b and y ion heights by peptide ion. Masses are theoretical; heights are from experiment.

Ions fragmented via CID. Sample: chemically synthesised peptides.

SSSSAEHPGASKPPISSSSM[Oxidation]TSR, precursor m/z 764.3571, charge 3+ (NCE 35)
BEGIN PEAKS
m_z = 583.280, int = 100, assignment = y11^2
m_z = 803.399, int = 83, assignment = y16^2
m_z = 754.872, int = 55, assignment = y15^2
m_z = 1126.512, int = 54, assignment = b12
m_z = 686.274, int = 51, assignment = b7
m_z = 858.362, int = 25, assignment = y8
m_z = 871.928, int = 23, assignment = y17^2
m_z = 1165.552, int = 23, assignment = y11
m_z = 804.387, int = 18, assignment = b17^2
m_z = 717.355, int = 17, assignment = b15^2
m_z = 771.330, int = 17, assignment = y7
m_z = 1068.499, int = 15, assignment = y10
m_z = 726.362, int = 10, assignment = y14^2
m_z = 684.298, int = 8, assignment = y6
m_z = 840.348, int = 8, assignment = b9
m_z = 1015.460, int = 8, assignment = b21^2
m_z = 612.286, int = 7, assignment = b13^2
m_z = 783.327, int = 7, assignment = b8
m_z = 911.385, int = 7, assignment = b10
m_z = 971.446, int = 7, assignment = y9
m_z = 971.968, int = 7, assignment = y19^2
m_z = 1102.516, int = 6, assignment = y22^2
m_z = 597.266, int = 5, assignment = y5
m_z = 936.449, int = 5, assignment = y18^2
m_z = 998.417, int = 5, assignment = b11
m_z = 486.227, int = 4, assignment = y9^2
m_z = 690.843, int = 4, assignment = y13^2
m_z = 349.135, int = 3, assignment = b4
m_z = 534.753, int = 3, assignment = y10^2
m_z = 392.167, int = 2, assignment = b8^2
m_z = 549.215, int = 2, assignment = b6
m_z = 660.813, int = 2, assignment = b14^2
m_z = 1058.976, int = 2, assignment = b22^2
m_z = 262.151, int = 1, assignment = y2
m_z = 420.173, int = 1, assignment = b5
m_z = 456.196, int = 1, assignment = b10^2
m_z = 563.760, int = 1, assignment = b12^2
m_z = 847.903, int = 1, assignment = b18^2
m_z = 891.419, int = 1, assignment = b19^2
m_z = 1380.679, int = 1, assignment = y13
END PEAKS

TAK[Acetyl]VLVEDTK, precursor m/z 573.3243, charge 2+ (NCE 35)
BEGIN PEAKS
m_z = 487.282, int = 100, assignment = y8^2
m_z = 803.451, int = 75, assignment = y7
m_z = 704.383, int = 72, assignment = y6
m_z = 555.350, int = 62, assignment = b5
m_z = 343.198, int = 42, assignment = b3
m_z = 442.266, int = 36, assignment = b4
m_z = 591.298, int = 36, assignment = y5
m_z = 492.230, int = 29, assignment = y4
m_z = 973.556, int = 28, assignment = y8
m_z = 654.419, int = 17, assignment = b6
m_z = 999.536, int = 12, assignment = b9
m_z = 363.187, int = 11, assignment = y3
m_z = 522.800, int = 10, assignment = y9^2
m_z = 783.461, int = 9, assignment = b7
m_z = 248.160, int = 7, assignment = y2
m_z = 898.488, int = 7, assignment = b8
m_z = 173.092, int = 3, assignment = b2
m_z = 402.229, int = 2, assignment = y7^2
m_z = 449.748, int = 1, assignment = b8^2
m_z = 500.271, int = 1, assignment = b9^2
END PEAKS

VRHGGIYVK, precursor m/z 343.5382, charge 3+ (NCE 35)
BEGIN PEAKS
m_z = 392.217, int = 100, assignment = b7^2
m_z = 441.751, int = 42, assignment = b8^2
m_z = 409.245, int = 39, assignment = y3
m_z = 147.113, int = 26, assignment = y1
m_z = 197.121, int = 24, assignment = b3^2
m_z = 310.685, int = 20, assignment = b6^2
m_z = 393.236, int = 20, assignment = b3
m_z = 620.363, int = 19, assignment = b6
m_z = 254.143, int = 15, assignment = b5^2
m_z = 387.219, int = 14, assignment = y7^2
m_z = 465.269, int = 14, assignment = y8^2
m_z = 507.279, int = 12, assignment = b5
m_z = 225.632, int = 11, assignment = b4^2
m_z = 261.668, int = 11, assignment = y4^2
m_z = 318.689, int = 11, assignment = y6^2
m_z = 636.372, int = 11, assignment = y6
m_z = 256.177, int = 10, assignment = b2
m_z = 522.329, int = 10, assignment = y4
m_z = 579.350, int = 10, assignment = y5
m_z = 246.181, int = 6, assignment = y2
m_z = 450.257, int = 5, assignment = b4
m_z = 783.426, int = 5, assignment = b7
m_z = 205.126, int = 4, assignment = y3^2
m_z = 290.179, int = 2, assignment = y5^2
END PEAKS

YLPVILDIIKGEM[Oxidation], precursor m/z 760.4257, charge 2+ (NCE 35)
BEGIN PEAKS
m_z = 622.352, int = 100, assignment = y11^2
m_z = 1040.639, int = 23, assignment = b9
m_z = 480.212, int = 22, assignment = y4
m_z = 1354.798, int = 19, assignment = b12
m_z = 1168.734, int = 18, assignment = b10
m_z = 934.491, int = 17, assignment = y8
m_z = 821.407, int = 16, assignment = y7
m_z = 699.444, int = 14, assignment = b6
m_z = 586.360, int = 12, assignment = b5
m_z = 593.296, int = 12, assignment = y5
m_z = 1243.697, int = 12, assignment = y11
m_z = 927.555, int = 10, assignment = b8
m_z = 1047.575, int = 9, assignment = y9
m_z = 352.117, int = 8, assignment = y3
m_z = 706.380, int = 7, assignment = y6
m_z = 814.471, int = 5, assignment = b7
m_z = 473.276, int = 4, assignment = b4
m_z = 677.903, int = 4, assignment = b12^2
m_z = 277.155, int = 3, assignment = b2
m_z = 613.381, int = 3, assignment = b11^2
m_z = 678.894, int = 2, assignment = y12^2
m_z = 467.749, int = 1, assignment = y8^2
m_z = 1146.644, int = 1, assignment = y10
m_z = 1225.755, int = 1, assignment = b11
m_z = 1356.781, int = 1, assignment = y12
END PEAKS

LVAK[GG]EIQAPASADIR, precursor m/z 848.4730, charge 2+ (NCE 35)
BEGIN PEAKS
m_z = 729.389, int = 100, assignment = y7
m_z = 800.426, int = 56, assignment = y8
m_z = 967.557, int = 53, assignment = b8
m_z = 928.485, int = 33, assignment = y9
m_z = 742.397, int = 26, assignment = y13^2
m_z = 768.461, int = 25, assignment = b6
m_z = 1041.569, int = 25, assignment = y10
m_z = 1170.611, int = 24, assignment = y11
m_z = 896.520, int = 23, assignment = b7
m_z = 288.203, int = 17, assignment = y2
m_z = 791.931, int = 17, assignment = y14^2
m_z = 1408.743, int = 17, assignment = b13
m_z = 706.878, int = 14, assignment = y12^2
m_z = 655.377, int = 11, assignment = b5
m_z = 526.335, int = 8, assignment = b4
m_z = 561.299, int = 6, assignment = y5
m_z = 1135.647, int = 5, assignment = b10
m_z = 1222.679, int = 5, assignment = b11
m_z = 403.230, int = 4, assignment = y3
m_z = 1293.716, int = 4, assignment = b12
m_z = 474.267, int = 3, assignment = y4
m_z = 632.336, int = 3, assignment = y6
m_z = 1521.827, int = 3, assignment = b14
m_z = 1064.610, int = 2, assignment = b9
m_z = 704.875, int = 1, assignment = b13^2
m_z = 1483.786, int = 1, assignment = y13
END PEAKS

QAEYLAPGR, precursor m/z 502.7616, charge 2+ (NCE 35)
BEGIN PEAKS
m_z = 329.193, int = 100, assignment = y3
m_z = 400.230, int = 86, assignment = y4
m_z = 513.314, int = 29, assignment = y5
m_z = 676.378, int = 29, assignment = y6
m_z = 605.293, int = 14, assignment = b5
m_z = 805.420, int = 13, assignment = y7
m_z = 403.214, int = 12, assignment = y7^2
m_z = 200.103, int = 5, assignment = b2
m_z = 492.209, int = 4, assignment = b4
m_z = 338.692, int = 2, assignment = y6^2
m_z = 175.119, int = 1, assignment = y1
m_z = 232.140, int = 1, assignment = y2
END PEAKS

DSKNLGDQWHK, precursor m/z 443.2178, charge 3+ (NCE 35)
BEGIN PEAKS
m_z = 385.683, int = 100, assignment = y6^2
m_z = 563.294, int = 78, assignment = y9^2
m_z = 598.310, int = 78, assignment = y4
m_z = 357.172, int = 28, assignment = y5^2
m_z = 606.810, int = 28, assignment = y10^2
m_z = 299.658, int = 25, assignment = y4^2
m_z = 558.288, int = 19, assignment = b5
m_z = 591.270, int = 19, assignment = b10^2
m_z = 429.701, int = 17, assignment = b8^2
m_z = 470.251, int = 14, assignment = y3
m_z = 770.358, int = 14, assignment = y6
m_z = 147.113, int = 11, assignment = y1
m_z = 203.066, int = 8, assignment = b2
m_z = 730.337, int = 8, assignment = b7
m_z = 284.172, int = 6, assignment = y2
m_z = 365.672, int = 6, assignment = b7^2
m_z = 522.741, int = 6, assignment = b9^2
m_z = 615.310, int = 6, assignment = b6
m_z = 713.337, int = 6, assignment = y5
m_z = 331.161, int = 3, assignment = b3
END PEAKS

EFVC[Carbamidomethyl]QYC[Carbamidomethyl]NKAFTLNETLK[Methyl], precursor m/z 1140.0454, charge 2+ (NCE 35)
BEGIN PEAKS
m_z = 1050.583, int = 100, assignment = y9
m_z = 979.546, int = 68, assignment = y8
m_z = 952.456, int = 65, assignment = y15^2
m_z = 1452.752, int = 55, assignment = y12
m_z = 832.477, int = 40, assignment = y7
m_z = 1001.990, int = 40, assignment = y16^2
m_z = 1615.815, int = 40, assignment = y13
m_z = 1075.524, int = 32, assignment = y17^2
m_z = 1292.721, int = 31, assignment = y11
m_z = 1300.545, int = 20, assignment = b10
m_z = 731.430, int = 18, assignment = y6
m_z = 1178.678, int = 18, assignment = y10
m_z = 618.346, int = 17, assignment = y5
m_z = 1447.613, int = 14, assignment = b11
m_z = 872.440, int = 10, assignment = y14^2
m_z = 808.411, int = 9, assignment = y13^2
m_z = 1229.508, int = 9, assignment = b9
m_z = 504.303, int = 8, assignment = y4
m_z = 1743.873, int = 7, assignment = y14
m_z = 375.260, int = 6, assignment = y3
m_z = 827.339, int = 6, assignment = b6
m_z = 1661.745, int = 6, assignment = b13
m_z = 1903.904, int = 6, assignment = y15
m_z = 1904.831, int = 6, assignment = b15
m_z = 1548.661, int = 5, assignment = b12
m_z = 987.370, int = 4, assignment = b7
m_z = 1101.413, int = 4, assignment = b8
m_z = 1775.788, int = 4, assignment = b14
m_z = 664.276, int = 3, assignment = b5
m_z = 726.879, int = 3, assignment = y12^2
m_z = 536.217, int = 2, assignment = b4
m_z = 888.398, int = 2, assignment = b14^2
m_z = 376.187, int = 1, assignment = b3
m_z = 589.843, int = 1, assignment = y10^2
m_z = 774.834, int = 1, assignment = b12^2
m_z = 1003.443, int = 1, assignment = b16^2
m_z = 1059.985, int = 1, assignment = b17^2
END PEAKS

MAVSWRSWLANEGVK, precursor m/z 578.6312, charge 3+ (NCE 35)
BEGIN PEAKS
m_z = 766.404, int = 100, assignment = y13^2
m_z = 716.870, int = 65, assignment = y12^2
m_z = 801.923, int = 40, assignment = y14^2
m_z = 617.325, int = 9, assignment = y6
m_z = 730.409, int = 9, assignment = y7
m_z = 203.085, int = 8, assignment = b2
m_z = 559.284, int = 7, assignment = b9^2
m_z = 673.354, int = 7, assignment = y11^2
m_z = 302.153, int = 6, assignment = b3
m_z = 546.288, int = 4, assignment = y5
m_z = 731.366, int = 4, assignment = b6
m_z = 502.742, int = 3, assignment = b8^2
m_z = 794.390, int = 3, assignment = b14^2
m_z = 303.203, int = 2, assignment = y3
m_z = 366.187, int = 2, assignment = b6^2
m_z = 389.185, int = 2, assignment = b4
m_z = 246.181, int = 1, assignment = y2
m_z = 458.748, int = 1, assignment = y8^2
END PEAKS

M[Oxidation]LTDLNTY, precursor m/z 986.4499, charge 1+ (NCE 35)
BEGIN PEAKS
m_z = 805.376, int = 100, assignment = b7
m_z = 590.285, int = 89, assignment = b5
m_z = 704.328, int = 66, assignment = b6
m_z = 477.201, int = 30, assignment = b4
m_z = 726.330, int = 16, assignment = y6
m_z = 362.174, int = 6, assignment = b3
m_z = 625.283, int = 6, assignment = y5
m_z = 510.256, int = 3, assignment = y4
m_z = 397.172, int = 2, assignment = y3
END PEAKS

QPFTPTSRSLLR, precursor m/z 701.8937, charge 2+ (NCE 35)
BEGIN PEAKS
m_z = 589.338, int = 100, assignment = y10^2
m_z = 1228.668, int = 100, assignment = b11
m_z = 614.838, int = 84, assignment = b11^2
m_z = 637.864, int = 84, assignment = y11^2
m_z = 672.335, int = 56, assignment = b6
m_z = 488.319, int = 40, assignment = y4
m_z = 929.553, int = 36, assignment = y8
m_z = 515.804, int = 28, assignment = y9^2
m_z = 571.287, int = 28, assignment = b5
m_z = 458.238, int = 20, assignment = b8^2
m_z = 465.280, int = 20, assignment = y8^2
m_z = 1030.600, int = 20, assignment = y9
m_z = 288.203, int = 16, assignment = y2
m_z = 373.187, int = 16, assignment = b3
m_z = 401.287, int = 16, assignment = y3
m_z = 558.296, int = 16, assignment = b10^2
m_z = 1177.669, int = 16, assignment = y10
m_z = 474.235, int = 12, assignment = b4
m_z = 501.754, int = 12, assignment = b9^2
m_z = 644.420, int = 12, assignment = y5
m_z = 832.500, int = 12, assignment = y7
m_z = 1002.500, int = 12, assignment = b9
m_z = 1274.722, int = 12, assignment = y11
m_z = 366.230, int = 8, assignment = y6^2
m_z = 416.754, int = 8, assignment = y7^2
m_z = 731.452, int = 8, assignment = y6
m_z = 1115.584, int = 8, assignment = b10
m_z = 759.367, int = 4, assignment = b7
END PEAKS